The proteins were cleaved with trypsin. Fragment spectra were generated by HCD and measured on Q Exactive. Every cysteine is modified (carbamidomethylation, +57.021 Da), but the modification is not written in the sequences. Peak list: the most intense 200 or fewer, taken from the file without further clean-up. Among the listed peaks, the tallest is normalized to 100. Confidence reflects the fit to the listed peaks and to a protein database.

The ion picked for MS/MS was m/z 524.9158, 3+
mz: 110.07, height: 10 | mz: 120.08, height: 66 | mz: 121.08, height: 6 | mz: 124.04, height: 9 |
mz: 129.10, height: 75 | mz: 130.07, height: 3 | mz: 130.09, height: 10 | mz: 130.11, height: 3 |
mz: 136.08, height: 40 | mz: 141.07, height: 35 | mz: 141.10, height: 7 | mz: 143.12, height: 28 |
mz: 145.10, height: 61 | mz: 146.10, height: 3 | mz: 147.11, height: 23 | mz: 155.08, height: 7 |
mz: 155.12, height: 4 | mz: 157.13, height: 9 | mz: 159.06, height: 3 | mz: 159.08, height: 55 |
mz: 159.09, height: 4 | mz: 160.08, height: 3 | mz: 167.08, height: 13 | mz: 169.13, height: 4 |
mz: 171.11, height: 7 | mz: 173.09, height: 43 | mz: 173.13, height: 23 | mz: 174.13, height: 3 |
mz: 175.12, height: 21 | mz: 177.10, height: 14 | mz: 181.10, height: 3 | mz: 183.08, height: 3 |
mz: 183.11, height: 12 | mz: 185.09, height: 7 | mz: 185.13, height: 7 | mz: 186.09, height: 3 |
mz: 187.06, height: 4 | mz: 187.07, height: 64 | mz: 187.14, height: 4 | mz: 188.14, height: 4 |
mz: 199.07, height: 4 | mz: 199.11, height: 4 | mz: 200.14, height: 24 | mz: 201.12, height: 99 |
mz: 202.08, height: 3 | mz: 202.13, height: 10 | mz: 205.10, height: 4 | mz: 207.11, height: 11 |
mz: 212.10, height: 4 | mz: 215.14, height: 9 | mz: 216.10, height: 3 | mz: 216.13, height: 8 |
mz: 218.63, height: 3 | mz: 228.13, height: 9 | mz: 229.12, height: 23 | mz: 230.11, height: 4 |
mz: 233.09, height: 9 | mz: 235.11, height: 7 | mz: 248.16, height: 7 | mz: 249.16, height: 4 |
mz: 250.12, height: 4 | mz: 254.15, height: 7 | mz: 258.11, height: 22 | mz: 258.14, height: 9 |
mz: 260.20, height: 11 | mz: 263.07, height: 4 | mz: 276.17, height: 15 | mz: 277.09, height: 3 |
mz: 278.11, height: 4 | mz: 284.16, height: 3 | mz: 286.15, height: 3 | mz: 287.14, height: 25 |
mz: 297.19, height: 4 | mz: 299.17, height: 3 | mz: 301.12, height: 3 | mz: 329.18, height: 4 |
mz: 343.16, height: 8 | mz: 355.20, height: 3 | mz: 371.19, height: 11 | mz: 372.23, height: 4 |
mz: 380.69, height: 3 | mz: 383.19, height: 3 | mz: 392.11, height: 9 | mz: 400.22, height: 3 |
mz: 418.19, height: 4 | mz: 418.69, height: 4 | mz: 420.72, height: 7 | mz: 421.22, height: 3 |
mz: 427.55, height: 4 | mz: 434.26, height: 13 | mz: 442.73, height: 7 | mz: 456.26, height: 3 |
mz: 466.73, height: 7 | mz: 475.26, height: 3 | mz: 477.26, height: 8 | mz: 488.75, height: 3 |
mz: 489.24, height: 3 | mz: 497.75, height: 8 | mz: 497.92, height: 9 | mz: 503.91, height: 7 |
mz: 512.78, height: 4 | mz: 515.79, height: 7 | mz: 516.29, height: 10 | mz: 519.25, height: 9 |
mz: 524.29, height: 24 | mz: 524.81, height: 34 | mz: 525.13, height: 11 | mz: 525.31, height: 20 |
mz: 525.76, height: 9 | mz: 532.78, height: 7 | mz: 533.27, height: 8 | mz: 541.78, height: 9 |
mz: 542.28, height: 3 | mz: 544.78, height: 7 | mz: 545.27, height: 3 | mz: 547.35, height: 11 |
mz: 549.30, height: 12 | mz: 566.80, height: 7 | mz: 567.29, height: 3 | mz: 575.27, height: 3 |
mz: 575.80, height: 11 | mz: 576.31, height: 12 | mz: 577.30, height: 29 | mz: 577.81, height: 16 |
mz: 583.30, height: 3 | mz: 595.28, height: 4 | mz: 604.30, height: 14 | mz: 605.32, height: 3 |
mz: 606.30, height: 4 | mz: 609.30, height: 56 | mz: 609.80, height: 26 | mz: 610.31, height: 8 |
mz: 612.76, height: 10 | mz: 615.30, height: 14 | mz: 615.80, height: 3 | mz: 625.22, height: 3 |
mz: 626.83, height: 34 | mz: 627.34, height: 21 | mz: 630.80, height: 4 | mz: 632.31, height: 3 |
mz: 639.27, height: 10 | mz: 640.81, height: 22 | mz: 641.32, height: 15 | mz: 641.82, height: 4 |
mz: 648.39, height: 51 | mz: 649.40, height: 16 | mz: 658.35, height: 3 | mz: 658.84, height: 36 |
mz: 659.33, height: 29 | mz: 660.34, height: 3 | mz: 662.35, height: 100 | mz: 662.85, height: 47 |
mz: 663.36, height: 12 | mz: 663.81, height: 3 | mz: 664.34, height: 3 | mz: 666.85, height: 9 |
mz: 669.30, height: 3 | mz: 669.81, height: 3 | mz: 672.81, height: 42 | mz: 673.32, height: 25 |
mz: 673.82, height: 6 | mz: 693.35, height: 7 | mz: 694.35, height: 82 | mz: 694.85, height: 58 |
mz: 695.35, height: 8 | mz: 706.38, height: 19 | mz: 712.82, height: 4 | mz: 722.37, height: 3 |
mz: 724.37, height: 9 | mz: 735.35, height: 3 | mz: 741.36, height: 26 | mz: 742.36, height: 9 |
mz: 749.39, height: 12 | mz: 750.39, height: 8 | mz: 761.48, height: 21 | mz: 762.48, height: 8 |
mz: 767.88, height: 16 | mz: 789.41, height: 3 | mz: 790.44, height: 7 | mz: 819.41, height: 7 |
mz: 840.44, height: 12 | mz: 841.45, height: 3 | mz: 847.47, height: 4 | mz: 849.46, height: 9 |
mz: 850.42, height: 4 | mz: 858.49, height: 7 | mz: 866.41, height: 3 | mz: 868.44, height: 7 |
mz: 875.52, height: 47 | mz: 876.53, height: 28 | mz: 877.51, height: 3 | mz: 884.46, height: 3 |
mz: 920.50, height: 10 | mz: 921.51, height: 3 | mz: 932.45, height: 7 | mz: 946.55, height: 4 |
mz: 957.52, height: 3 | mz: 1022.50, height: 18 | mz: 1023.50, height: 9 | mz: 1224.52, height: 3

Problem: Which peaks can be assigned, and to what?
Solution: 175.12 (y(1)), 276.17 (y(2)), 533.27 (y(4)), 604.30 (y(5)), 741.36 (y(6)), 371.19 (y(6)^2), 840.44 (y(7)), 420.72 (y(7)^2), 477.26 (y(8)^2), 541.78 (y(9)^2), 615.30 (y(10)^2), 672.81 (y(11)^2), 229.12 (b(2)), 532.78 (y(9)-H2O^2), 606.30 (y(10)-H2O^2), 640.81 (y(11)-CH4SO^2), 663.81 (y(11)-H2O^2), 201.12 (a(2)), 110.07 (Imm-H), 202.13 (a(2)+i), 421.22 (y(7)^2+i), 542.28 (y(9)^2+i), 615.80 (y(10)^2+i), 673.32 (y(11)^2+i), 673.82 (y(11)^2+2i), 742.36 (y(6)+i), 841.45 (y(7)+i)

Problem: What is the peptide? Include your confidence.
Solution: DLDM(ox)ELVHAQETR (99%)
Probable second peptide in the scan: TANITLSVTK (2+), giving 147.11 (y(1)), 173.09 (b(2)), 248.16 (y(2)), 287.14 (b(3)), 400.22 (b(4)), 434.26 (y(4)), 547.35 (y(5)), 648.39 (y(6)), 761.48 (y(7)), 875.52 (y(8)), 946.55 (y(9))